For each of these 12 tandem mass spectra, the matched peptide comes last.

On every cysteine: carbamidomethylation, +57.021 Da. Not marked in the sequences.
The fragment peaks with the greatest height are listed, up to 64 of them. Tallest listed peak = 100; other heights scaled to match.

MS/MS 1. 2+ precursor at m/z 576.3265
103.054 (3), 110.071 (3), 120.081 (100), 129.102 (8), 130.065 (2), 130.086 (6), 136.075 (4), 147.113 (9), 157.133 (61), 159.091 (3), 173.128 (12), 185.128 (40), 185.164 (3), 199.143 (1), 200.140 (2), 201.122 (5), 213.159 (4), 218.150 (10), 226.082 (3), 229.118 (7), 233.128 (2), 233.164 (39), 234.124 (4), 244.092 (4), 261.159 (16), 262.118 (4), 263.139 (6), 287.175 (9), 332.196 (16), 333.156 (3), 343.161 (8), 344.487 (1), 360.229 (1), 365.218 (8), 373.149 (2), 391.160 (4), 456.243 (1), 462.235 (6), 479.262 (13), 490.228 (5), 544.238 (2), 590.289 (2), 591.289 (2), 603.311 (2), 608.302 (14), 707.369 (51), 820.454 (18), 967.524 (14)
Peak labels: 120.081 (immonium F); 129.102 (y1-H2O); 130.086 (y1-NH3); 147.113 (y1); 157.133 (a2); 185.128 (b2); 185.164 (internal IV-CO); 200.140 (y2-H2O); 201.122 (y2-NH3); 213.159 (internal IV); 218.150 (y2); 226.082 (internal EN-H2O); 229.118 (internal VE); 233.164 (internal LF-CO); 234.124 (internal NF-CO); 244.092 (internal EN); 261.159 (internal LF); 262.118 (internal NF); 332.196 (b3); 333.156 (internal NFA); 343.161 (internal VEN); 360.229 (internal FIV); 365.218 (y3); 373.149 (internal ENF-H2O); 391.160 (internal ENF); 456.243 (internal IVEN); 462.235 (y4-NH3); 479.262 (y4); 490.228 (internal VENF); 590.289 (y5-H2O); 608.302 (y5); 707.369 (y6); 820.454 (y7); 967.524 (y8)
Sequences that fit:
1) ALFIVENFAK	99%
Modifications: none
Order not fixed by the main ion series: A1-L2

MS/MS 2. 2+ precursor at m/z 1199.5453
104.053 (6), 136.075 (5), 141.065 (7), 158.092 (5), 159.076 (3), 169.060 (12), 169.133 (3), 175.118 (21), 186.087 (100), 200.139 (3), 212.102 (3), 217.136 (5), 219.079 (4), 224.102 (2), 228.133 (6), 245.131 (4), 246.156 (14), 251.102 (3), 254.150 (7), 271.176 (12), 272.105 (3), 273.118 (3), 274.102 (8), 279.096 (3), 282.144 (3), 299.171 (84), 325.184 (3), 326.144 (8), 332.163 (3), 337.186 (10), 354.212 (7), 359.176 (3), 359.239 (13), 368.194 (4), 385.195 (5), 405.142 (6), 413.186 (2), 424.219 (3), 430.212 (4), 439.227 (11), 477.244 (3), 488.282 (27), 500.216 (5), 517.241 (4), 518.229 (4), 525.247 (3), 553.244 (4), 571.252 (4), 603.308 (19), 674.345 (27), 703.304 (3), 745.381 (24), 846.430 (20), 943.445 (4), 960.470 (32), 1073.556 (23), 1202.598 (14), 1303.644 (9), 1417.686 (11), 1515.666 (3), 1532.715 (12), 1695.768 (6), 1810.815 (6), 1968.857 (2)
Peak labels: 104.053 (immonium M); 136.075 (immonium Y); 141.065 (internal SA-H2O); 158.092 (a2); 159.076 (internal SA); 169.060 (b2-NH3); 175.118 (y1); 186.087 (b2); 200.139 (internal NL-CO); 217.136 (internal LM-CO); 219.079 (internal MS); 228.133 (internal NL); 245.131 (internal LM); 246.156 (y2); 251.102 (internal DY-CO); 271.176 (a3); 274.102 (internal SAD); 279.096 (internal DY); 282.144 (b3-NH3); 299.171 (b3); 332.163 (internal LMS); 359.176 (internal NLM); 359.239 (y3); 405.142 (internal MSAD); 413.186 (b4-NH3); 430.212 (b4); 488.282 (y4); 500.216 (b5-NH3); 517.241 (b5); 571.252 (b6-NH3); 603.308 (y5); 674.345 (y6); 703.304 (b7); 745.381 (y7); 846.430 (y8); 943.445 (y9-NH3); 960.470 (y9); 1073.556 (y10); 1202.598 (y11); 1303.644 (y12); 1417.686 (y13); 1532.715 (y14); 1695.768 (y15); 1810.815 (y16); 1968.857 (y18)
Sequences that fit:
1) ANLMSADYDNTELNTAADELAR	99%
Modifications: none
Order not fixed by the main ion series: A1-N2

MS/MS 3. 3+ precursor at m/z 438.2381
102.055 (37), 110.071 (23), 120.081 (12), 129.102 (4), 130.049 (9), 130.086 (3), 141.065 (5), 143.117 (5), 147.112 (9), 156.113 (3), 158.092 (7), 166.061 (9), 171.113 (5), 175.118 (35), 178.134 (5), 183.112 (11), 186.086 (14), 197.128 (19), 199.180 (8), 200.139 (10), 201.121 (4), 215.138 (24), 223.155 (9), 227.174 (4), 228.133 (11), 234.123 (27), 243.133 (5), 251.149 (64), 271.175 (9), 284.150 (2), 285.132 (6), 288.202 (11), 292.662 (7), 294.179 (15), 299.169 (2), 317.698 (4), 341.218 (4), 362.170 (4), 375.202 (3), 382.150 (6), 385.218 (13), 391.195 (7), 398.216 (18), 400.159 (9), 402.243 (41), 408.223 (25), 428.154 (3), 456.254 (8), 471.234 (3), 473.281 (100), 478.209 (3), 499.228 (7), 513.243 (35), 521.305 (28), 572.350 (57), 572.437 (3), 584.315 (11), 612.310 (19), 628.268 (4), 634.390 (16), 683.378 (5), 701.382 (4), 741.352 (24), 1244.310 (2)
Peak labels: 102.055 (immonium E); 110.071 (immonium H); 120.081 (immonium F); 143.117 (internal VA-CO); 158.092 (y1-NH3); 171.113 (internal VA); 175.118 (y1); 186.086 (internal AN); 200.139 (internal NI-CO); 223.155 (a2); 228.133 (internal NI); 251.149 (b2); 271.175 (y2-NH3); 285.132 (internal HF); 288.202 (y2); 299.169 (internal ANI); 362.170 (internal FDV); 385.218 (y3-NH3); 398.216 (b3); 400.159 (internal HFD); 402.243 (y3); 456.254 (y4-NH3); 473.281 (y4); 499.228 (internal HFDV); 513.243 (b4); 572.350 (y5); 584.315 (a5); 612.310 (b5); 683.378 (y6-H2O); 701.382 (y6); 741.352 (b6)
Sequences that fit:
1) LHFDVEVANIR	99%
Modifications: none
Order not fixed by the main ion series: L1-H2

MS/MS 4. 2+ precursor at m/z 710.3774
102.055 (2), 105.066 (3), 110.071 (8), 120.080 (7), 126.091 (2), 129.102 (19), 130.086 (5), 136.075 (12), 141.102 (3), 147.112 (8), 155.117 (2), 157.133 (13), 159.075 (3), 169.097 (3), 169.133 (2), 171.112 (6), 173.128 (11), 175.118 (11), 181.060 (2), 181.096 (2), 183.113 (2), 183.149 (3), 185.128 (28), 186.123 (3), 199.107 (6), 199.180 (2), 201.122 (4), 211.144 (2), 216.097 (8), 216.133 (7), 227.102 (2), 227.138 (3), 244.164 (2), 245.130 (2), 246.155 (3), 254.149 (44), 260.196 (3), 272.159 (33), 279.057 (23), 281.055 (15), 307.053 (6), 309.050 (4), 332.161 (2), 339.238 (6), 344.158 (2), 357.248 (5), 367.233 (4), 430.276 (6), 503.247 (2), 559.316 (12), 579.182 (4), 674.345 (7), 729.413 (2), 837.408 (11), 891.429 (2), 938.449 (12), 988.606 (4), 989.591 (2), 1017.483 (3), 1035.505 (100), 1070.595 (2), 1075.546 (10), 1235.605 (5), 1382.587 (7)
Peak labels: 102.055 (immonium E); 136.075 (immonium Y); 157.133 (a2); 159.075 (internal AS); 171.112 (internal PT-CO); 173.128 (internal SL-CO); 175.118 (y1); 181.096 (internal PT-H2O); 183.113 (internal SL-H2O); 183.149 (internal LP-CO); 185.128 (b2); 199.107 (internal PT); 201.122 (internal SL); 211.144 (internal LP); 244.164 (a3); 246.155 (y2); 254.149 (b3-H2O); 272.159 (b3); 367.233 (b4-H2O); 430.276 (y4); 559.316 (y5); 674.345 (y6); 837.408 (y7); 938.449 (y8); 1017.483 (y9-H2O); 1035.505 (y9)
Sequences that fit:
1) LASLPTYDEAIAR	99%
Modifications: none
Order not fixed by the main ion series: L1-A2, A10-I11

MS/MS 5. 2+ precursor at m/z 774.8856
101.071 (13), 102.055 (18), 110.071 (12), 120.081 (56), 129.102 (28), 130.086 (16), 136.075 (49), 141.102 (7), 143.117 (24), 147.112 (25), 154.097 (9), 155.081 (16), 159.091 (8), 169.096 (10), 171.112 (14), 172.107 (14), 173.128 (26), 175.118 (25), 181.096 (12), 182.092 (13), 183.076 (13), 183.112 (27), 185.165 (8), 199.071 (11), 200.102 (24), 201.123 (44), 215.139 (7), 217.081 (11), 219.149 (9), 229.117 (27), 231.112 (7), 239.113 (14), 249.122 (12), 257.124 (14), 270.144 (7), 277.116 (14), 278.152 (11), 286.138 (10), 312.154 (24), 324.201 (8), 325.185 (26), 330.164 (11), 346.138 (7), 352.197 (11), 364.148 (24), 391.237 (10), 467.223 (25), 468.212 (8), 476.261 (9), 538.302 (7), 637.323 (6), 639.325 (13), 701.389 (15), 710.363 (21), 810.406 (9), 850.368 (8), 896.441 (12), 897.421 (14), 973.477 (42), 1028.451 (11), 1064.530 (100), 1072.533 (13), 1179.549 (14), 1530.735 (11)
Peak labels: 101.071 (a1); 136.075 (immonium Y); 159.091 (immonium W); 172.107 (a2); 175.118 (y1); 182.092 (b2-H2O); 183.076 (b2-NH3); 200.102 (b2); 239.113 (b3-H2O); 257.124 (b3); 286.138 (internal GID); 352.197 (b4-H2O); 467.223 (b5-H2O); 468.212 (b5-NH3); 476.261 (y4); 639.325 (y5); 710.363 (y6); 896.441 (y7); 1064.530 (y9); 1179.549 (y10)
Sequences that fit:
1) QAGIDPAWAYGIMR	99%
Modifications: none
Order not fixed by the main ion series: Q1-A2, P6-A7, G11-M13

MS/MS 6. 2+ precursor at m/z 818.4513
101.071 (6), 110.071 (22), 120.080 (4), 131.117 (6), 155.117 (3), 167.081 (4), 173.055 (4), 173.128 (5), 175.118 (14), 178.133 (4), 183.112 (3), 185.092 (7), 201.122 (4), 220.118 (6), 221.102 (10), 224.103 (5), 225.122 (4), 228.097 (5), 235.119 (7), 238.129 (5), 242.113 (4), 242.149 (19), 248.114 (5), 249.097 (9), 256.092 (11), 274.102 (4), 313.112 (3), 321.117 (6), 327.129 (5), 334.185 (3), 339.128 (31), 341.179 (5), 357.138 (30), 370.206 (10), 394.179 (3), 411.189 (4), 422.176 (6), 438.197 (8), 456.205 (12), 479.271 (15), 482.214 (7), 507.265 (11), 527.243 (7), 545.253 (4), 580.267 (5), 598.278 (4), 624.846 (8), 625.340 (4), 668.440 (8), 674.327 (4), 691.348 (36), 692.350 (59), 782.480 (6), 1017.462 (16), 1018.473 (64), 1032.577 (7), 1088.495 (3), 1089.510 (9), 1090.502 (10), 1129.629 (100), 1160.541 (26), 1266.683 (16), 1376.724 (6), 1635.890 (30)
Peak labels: 101.071 (immonium Q); 110.071 (immonium H); 175.118 (y1); 225.122 (b2-NH3); 242.149 (b2); 370.206 (b3); 394.179 (internal QQH); 479.271 (a4); 507.265 (b4); 624.846 (y11-H2O^2); 625.340 (y11-NH3^2); 668.440 (y6); 674.327 (b6-NH3); 691.348 (b6); 782.480 (y7); 1032.577 (y9); 1129.629 (y10); 1266.683 (y11); 1376.724 (y12-H2O); 1635.890 (prec)
Sequences that fit:
1) IQQHPSYNPAIVLR	99%
Modifications: none
Order not fixed by the main ion series: I1-Q2, P9-L13

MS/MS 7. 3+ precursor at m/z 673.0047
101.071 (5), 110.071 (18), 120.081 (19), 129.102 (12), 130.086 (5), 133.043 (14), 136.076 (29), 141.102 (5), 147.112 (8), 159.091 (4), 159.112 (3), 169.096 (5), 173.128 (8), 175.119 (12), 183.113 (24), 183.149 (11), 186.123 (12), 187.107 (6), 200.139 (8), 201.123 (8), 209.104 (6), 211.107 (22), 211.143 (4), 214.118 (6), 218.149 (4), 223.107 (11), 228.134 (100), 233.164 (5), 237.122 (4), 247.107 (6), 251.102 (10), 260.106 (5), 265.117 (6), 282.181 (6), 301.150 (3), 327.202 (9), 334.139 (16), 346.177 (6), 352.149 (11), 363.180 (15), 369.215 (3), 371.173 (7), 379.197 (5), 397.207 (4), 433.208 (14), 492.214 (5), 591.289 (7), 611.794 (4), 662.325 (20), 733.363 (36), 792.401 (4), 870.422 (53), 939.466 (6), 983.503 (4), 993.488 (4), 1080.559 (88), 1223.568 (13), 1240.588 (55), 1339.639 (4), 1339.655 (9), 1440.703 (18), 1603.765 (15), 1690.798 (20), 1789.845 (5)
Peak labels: 110.071 (immonium H); 133.043 (immonium C(cam)); 136.076 (immonium Y); 159.112 (internal VS-CO); 169.096 (internal VS-H2O); 173.128 (internal TV-CO); 175.119 (y1); 183.113 (internal TV-H2O); 183.149 (internal PI-CO); 186.123 (internal NV-CO); 187.107 (internal VS); 200.139 (a2); 201.123 (internal TV); 209.104 (internal HA); 211.107 (b2-NH3); 211.143 (internal PI); 214.118 (internal NV); 223.107 (internal SY-CO); 228.134 (b2); 237.122 (internal YT-CO); 247.107 (internal YT-H2O); 251.102 (internal SY); 260.106 (internal VC); 265.117 (internal YT); 301.150 (internal NVS); 327.202 (b3); 334.139 (internal SYT-H2O); 352.149 (internal SYT); 363.180 (y3); 371.173 (internal CPI); 397.207 (b4-NH3); 591.289 (y5); 611.794 (y11-H2O^2); 662.325 (y6); 733.363 (y7); 870.422 (y8); 983.503 (y9); 1080.559 (y10); 1223.568 (y11-NH3); 1240.588 (y11); 1339.655 (y12); 1440.703 (y13); 1603.765 (y14); 1690.798 (y15)
Sequences that fit:
1) LNVSYTVCPIHAAVEGMR	99%
Modifications: only the fixed ones
Order not fixed by the main ion series: L1-N2, V14-E15, G16-M17

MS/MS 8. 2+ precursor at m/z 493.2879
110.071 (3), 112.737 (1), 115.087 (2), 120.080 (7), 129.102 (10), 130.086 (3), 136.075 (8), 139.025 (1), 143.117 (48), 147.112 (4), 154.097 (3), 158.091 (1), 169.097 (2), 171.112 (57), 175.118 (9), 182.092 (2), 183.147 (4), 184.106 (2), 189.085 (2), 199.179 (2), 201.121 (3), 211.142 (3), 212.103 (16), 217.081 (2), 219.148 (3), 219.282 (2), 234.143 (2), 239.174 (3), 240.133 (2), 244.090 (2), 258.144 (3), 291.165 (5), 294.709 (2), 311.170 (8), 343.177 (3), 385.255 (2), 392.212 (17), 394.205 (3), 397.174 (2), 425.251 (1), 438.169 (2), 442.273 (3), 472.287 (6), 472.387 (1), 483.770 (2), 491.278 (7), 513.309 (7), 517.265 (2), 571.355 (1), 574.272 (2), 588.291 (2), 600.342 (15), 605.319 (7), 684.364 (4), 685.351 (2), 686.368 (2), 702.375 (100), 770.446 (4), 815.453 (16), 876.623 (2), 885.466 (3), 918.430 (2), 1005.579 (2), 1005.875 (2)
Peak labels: 129.102 (y1-H2O); 130.086 (y1-NH3); 143.117 (a2); 147.112 (y1); 171.112 (b2); 183.147 (internal LP-CO); 184.106 (internal PN-CO); 201.121 (internal VT); 211.142 (internal LP); 212.103 (internal PN); 234.143 (y2); 240.133 (internal VTG-H2O); 258.144 (internal VTG); 291.165 (y3); 311.170 (internal PNV); 343.177 (y7-NH3^2); 392.212 (y4); 491.278 (y5); 588.291 (y6-NH3); 605.319 (y6); 684.364 (y7-H2O); 685.351 (y7-NH3); 702.375 (y7); 815.453 (y8)
Sequences that fit:
1) AVLPNVTGSK	99%
Modifications: none
Order not fixed by the main ion series: A1-V2

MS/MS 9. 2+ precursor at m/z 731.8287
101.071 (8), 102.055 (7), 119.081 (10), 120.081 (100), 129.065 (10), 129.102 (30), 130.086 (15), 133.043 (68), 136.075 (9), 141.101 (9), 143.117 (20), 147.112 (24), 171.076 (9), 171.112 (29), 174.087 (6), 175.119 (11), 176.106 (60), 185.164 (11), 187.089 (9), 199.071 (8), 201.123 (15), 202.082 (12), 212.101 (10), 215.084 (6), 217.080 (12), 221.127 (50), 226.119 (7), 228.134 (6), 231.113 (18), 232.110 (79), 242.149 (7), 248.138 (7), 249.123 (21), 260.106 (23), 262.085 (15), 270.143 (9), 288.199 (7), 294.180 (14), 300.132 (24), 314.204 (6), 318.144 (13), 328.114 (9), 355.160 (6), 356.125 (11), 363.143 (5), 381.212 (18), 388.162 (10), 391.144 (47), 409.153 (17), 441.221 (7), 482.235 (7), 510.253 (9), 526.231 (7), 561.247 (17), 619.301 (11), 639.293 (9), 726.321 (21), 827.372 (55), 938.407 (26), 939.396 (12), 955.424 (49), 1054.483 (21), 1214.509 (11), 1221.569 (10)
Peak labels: 101.071 (immonium Q); 102.055 (immonium E); 120.081 (immonium F); 129.102 (y1-H2O); 130.086 (y1-NH3); 133.043 (immonium C(cam)); 147.112 (y1); 199.071 (internal SE-H2O); 217.080 (internal SE); 221.127 (a2); 228.134 (internal VQ); 231.113 (b2-H2O); 232.110 (internal CV-CO); 249.123 (b2); 260.106 (internal CV); 262.085 (internal TC); 294.180 (y2); 381.212 (y3); 388.162 (internal CVQ); 391.144 (b3-H2O); 409.153 (b3); 510.253 (y4); 639.293 (y5); 726.321 (y6); 827.372 (y7); 938.407 (y8-NH3); 955.424 (y8)
Sequences that fit:
1) FTCVQTSEESFK	99%
Modifications: only the fixed ones
Protein: Acetyl-CoA carboxylase (DASC09_011690, A0AAV5QGQ6)
Protein positions: 625-636
Order not fixed by the main ion series: F1-T2

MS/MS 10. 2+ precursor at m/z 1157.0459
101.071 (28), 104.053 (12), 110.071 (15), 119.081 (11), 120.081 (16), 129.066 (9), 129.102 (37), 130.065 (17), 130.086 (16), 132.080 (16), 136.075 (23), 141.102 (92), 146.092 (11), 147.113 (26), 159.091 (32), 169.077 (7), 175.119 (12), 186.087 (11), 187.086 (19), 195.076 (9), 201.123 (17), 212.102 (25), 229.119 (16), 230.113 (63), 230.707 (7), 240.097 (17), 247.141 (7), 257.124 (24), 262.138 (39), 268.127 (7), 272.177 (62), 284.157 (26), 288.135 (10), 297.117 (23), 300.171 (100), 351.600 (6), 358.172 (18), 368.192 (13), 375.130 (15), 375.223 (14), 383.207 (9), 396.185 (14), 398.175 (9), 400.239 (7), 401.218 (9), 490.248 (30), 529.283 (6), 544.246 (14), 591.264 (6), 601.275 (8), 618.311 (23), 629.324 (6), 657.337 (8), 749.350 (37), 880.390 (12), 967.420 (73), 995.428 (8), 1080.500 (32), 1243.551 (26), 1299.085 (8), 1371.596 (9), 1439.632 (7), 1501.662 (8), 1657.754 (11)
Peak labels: 101.071 (immonium Q); 104.053 (immonium M); 129.102 (y1-H2O); 130.086 (y1-NH3); 136.075 (immonium Y); 147.113 (y1); 159.091 (immonium W); 186.087 (internal QG); 201.123 (internal LS); 212.102 (internal TQ-H2O); 229.119 (internal VE); 230.113 (internal TQ); 257.124 (internal QQ); 262.138 (y2); 272.177 (a2); 288.135 (internal WT); 300.171 (b2); 358.172 (internal TQQ); 375.130 (internal MQD); 375.223 (y3); 383.207 (b3-H2O); 401.218 (b3); 490.248 (y4); 529.283 (b4); 601.275 (y5-NH3); 618.311 (y5); 657.337 (b5); 749.350 (y6); 880.390 (y7); 967.420 (y8); 1080.500 (y9); 1243.551 (y10)
Sequences that fit:
1) IWTQQGVEQYLSMMQDLDK	99%
Modifications: none
Order not fixed by the main ion series: I1-W2, G6-Q9

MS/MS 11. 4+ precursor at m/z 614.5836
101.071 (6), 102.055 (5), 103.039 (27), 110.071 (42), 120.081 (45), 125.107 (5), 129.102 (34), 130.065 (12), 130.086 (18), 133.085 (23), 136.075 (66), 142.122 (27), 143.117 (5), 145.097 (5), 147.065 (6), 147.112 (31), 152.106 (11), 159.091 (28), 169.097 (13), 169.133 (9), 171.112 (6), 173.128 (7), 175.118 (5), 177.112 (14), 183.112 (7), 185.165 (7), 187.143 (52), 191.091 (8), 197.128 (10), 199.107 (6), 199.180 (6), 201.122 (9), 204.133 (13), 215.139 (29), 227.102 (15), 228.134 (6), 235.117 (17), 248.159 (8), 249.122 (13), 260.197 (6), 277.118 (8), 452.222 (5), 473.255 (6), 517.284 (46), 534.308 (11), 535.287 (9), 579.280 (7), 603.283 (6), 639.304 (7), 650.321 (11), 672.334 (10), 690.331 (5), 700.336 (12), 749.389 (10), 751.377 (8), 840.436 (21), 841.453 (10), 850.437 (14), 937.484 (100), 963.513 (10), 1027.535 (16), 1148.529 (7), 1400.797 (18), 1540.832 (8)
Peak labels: 110.071 (immonium H); 129.102 (y1-H2O); 130.086 (y1-NH3); 143.117 (internal VA-CO); 147.112 (y1); 159.091 (immonium W); 169.097 (internal PA); 171.112 (internal VA); 187.143 (a2); 197.128 (b2-H2O); 215.139 (b2); 228.134 (internal LN); 248.159 (y2); 473.255 (b9-H2O^2); 517.284 (y4-H2O); 535.287 (y4); 672.334 (y5); 690.331 (internal PPAHTW); 840.436 (y7); 937.484 (y8); 963.513 (b9); 1148.529 (y10-NH3)
Sequences that fit:
1) LTIDNHVAVLTLNNPPAHTWTK	90%
Modifications: none
Order not fixed by the main ion series: L1-T2, I3-V9, L10-N14, P16-A17, T19-W20

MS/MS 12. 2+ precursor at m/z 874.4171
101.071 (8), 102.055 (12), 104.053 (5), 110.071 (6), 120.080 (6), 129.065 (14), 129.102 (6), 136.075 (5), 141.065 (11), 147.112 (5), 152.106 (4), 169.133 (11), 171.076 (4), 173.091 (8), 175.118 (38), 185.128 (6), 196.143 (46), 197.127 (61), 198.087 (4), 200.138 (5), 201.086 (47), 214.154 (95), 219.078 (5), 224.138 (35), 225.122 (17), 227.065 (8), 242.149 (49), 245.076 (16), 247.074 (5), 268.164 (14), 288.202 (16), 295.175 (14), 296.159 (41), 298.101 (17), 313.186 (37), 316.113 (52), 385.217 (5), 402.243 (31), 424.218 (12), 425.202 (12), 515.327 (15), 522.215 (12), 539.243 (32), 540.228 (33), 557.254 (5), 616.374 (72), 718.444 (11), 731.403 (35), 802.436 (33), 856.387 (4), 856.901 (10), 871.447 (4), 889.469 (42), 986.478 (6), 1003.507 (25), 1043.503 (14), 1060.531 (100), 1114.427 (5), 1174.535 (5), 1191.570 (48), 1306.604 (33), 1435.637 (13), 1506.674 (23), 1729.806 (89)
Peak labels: 101.071 (a1); 102.055 (immonium E); 104.053 (immonium M); 173.091 (internal AE-CO); 175.118 (y1); 185.128 (internal LA); 201.086 (internal AE); 214.154 (a2); 219.078 (internal DM-CO); 224.138 (b2-H2O); 225.122 (b2-NH3); 227.065 (internal ED-H2O); 242.149 (b2); 245.076 (internal ED); 247.074 (internal DM); 288.202 (y2); 295.175 (b3-H2O); 296.159 (b3-NH3); 298.101 (internal AED-H2O); 313.186 (b3); 316.113 (internal AED); 385.217 (y3-NH3); 402.243 (y3); 424.218 (b4-H2O); 425.202 (b4-NH3); 515.327 (y4); 539.243 (b5-H2O); 540.228 (b5-NH3); 557.254 (b5); 616.374 (y5); 731.403 (y6); 802.436 (y7); 889.469 (y8); 986.478 (y9-NH3); 1003.507 (y9); 1043.503 (y10-NH3); 1060.531 (y10); 1174.535 (y11-NH3); 1191.570 (y11); 1306.604 (y12); 1435.637 (y13); 1506.674 (y14)
Sequences that fit:
1) QLAEDMGNSADTLNIR	99%
Modifications: none
Order not fixed by the main ion series: Q1-L2

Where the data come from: Peptides were generated by digestion with trypsin. Spectrometer: Q Exactive. The software merged each recognised isotope cluster into one peak at charge 1.